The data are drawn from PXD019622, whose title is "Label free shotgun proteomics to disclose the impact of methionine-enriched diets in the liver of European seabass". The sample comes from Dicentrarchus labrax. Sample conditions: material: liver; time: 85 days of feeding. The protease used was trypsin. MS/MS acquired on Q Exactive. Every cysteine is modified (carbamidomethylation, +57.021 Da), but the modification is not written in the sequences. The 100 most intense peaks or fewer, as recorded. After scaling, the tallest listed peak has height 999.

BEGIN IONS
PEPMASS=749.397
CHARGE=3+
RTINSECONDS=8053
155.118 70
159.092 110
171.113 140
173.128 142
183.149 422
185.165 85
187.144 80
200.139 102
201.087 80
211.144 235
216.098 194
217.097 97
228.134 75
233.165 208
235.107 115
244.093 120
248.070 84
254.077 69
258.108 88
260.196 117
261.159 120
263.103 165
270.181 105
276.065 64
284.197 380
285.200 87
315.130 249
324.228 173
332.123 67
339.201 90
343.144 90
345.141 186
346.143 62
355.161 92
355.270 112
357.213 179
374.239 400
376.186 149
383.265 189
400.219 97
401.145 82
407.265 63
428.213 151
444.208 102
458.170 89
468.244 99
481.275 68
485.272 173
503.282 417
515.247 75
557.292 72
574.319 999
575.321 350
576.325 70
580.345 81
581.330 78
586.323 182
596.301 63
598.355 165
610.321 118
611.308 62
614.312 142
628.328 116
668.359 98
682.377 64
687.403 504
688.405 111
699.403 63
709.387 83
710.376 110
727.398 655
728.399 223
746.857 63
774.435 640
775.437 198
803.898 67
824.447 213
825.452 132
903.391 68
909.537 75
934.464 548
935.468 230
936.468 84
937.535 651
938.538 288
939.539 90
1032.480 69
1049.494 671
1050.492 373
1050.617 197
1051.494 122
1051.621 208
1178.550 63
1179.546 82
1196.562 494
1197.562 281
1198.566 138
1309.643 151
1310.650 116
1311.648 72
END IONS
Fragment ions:
- y_2 +IK, 260.196
- y_3 +N, 374.239
- y_4 +E, 503.282
- y_5 +A, 574.319
- y_6 +I, 687.403
- y_7 +S, 774.435
- y_8 +C, 934.464
- y_9 +D, 1049.494
- y_10 +F, 1196.562
- y_11 +L, 1309.643
- b_2 +IG, 171.113
- b_3 +I, 284.197
- b_4 +V, 383.265
- b_6 +SQ, 598.355
- b_7 +E, 727.398
- b_8 +P, 824.447
- b_9 +I, 937.535
- b_10 +L, 1050.617
- y_3-17, 357.213
- y_4-18, 485.272
- y_5-17, 557.292
- y_10-18, 1178.550
- b_6-18, 580.345
- b_6-17, 581.330
- b_7-18, 709.387
- b_7-17, 710.376
- a_4, 355.270
- a_7, 699.403
- a_9, 909.537
- int PI-28, 183.149
- int NI-28, 200.139
- int AE, 201.087
- int PI, 211.144
- int SQ, 216.098
- int NI, 228.134
- int LF-28, 233.165
- int FD-28, 235.107
- int EN, 244.093
- int CS, 248.070
- int QE, 258.108
- int LF, 261.159
- int FD, 263.103
- int GIV, 270.181
- int DC, 276.065
- int AEN, 315.130
- int PIL, 324.228
- int SQE, 345.141
- int QEP, 355.161
- int LFD, 376.186
- int IAEN, 428.213
- int VSQE, 444.208
- int QEPI, 468.244
- int PILFD, 586.323
- b_3 13C, 285.200
- int SQE 13C, 346.143
- y_5 13C, 575.321
- y_5 13C2, 576.325
- y_6 13C, 688.405
- b_7 13C, 728.399
- y_7 13C, 775.437
- b_8 13C, 825.452
- y_8 13C, 935.468
- y_8 13C2, 936.468
- b_9 13C, 938.538
- b_9 13C2, 939.539
- y_9 13C, 1050.492
- y_9 13C2, 1051.494
- b_10 13C, 1051.621
- y_10-18 13C, 1179.546
- y_10 13C, 1197.562
- y_10 13C2, 1198.566
- y_11 13C, 1310.650
- y_11 13C2, 1311.648
Sequence: IGIVSQEPILFDCSIAENIK
Assignment confidence: 0.99
Theoretical neutral mass: 2245.1664 Da
Bonds covered: 16 of 19
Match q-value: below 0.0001
Measured neutral mass: 2245.169 Da
Residues the ladder does not order: I1-G2, S5-Q6, I19-K20